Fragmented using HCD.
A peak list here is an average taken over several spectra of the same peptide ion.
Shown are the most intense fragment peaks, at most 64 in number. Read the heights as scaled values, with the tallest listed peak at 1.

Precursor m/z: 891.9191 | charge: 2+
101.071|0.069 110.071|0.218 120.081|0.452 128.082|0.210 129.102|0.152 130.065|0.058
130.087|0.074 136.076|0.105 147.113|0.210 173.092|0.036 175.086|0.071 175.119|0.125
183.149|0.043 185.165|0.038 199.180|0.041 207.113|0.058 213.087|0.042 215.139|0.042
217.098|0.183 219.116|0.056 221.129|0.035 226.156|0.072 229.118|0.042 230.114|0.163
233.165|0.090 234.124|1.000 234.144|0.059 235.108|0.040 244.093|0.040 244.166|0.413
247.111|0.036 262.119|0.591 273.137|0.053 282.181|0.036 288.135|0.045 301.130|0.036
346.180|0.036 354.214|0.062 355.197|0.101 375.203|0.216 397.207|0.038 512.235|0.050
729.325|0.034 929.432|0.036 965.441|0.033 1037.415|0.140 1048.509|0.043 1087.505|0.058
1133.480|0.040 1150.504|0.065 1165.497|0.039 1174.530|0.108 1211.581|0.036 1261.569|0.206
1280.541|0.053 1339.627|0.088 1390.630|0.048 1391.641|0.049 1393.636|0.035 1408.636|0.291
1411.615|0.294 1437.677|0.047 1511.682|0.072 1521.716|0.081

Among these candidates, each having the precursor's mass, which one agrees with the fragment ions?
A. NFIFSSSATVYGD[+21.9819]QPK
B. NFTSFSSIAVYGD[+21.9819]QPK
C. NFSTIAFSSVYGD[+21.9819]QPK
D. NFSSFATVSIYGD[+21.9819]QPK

A, NFIFSSSATVYGD[+21.9819]QPK. A count of matched b and y ions gives 12 for A, 6 for B, 6 for C and 7 for D.

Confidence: confident, 99%
Labelled peaks: 101.07 -> imm(Q); 120.08 -> imm(F); 129.10 -> y1-H2O; 130.09 -> y1-NH3; 136.08 -> imm(Y); 147.11 -> y1; 173.09 -> AT internal; 207.11 -> FS-CO internal; 217.10 -> FS-H2O internal; 226.16 -> y2-H2O; 234.12 -> a2; 235.11 -> FS internal; 244.17 -> y2; 262.12 -> b2; 354.21 -> y3-H2O; 355.20 -> y3-NH3; 375.20 -> b3; 729.33 -> y6; 929.43 -> y8; 1087.51 -> y10; 1174.53 -> y11; 1261.57 -> y12; 1390.63 -> y13-H2O; 1391.64 -> y13-H2O 13C; 1408.64 -> y13; 1411.62 -> b13; 1521.72 -> y14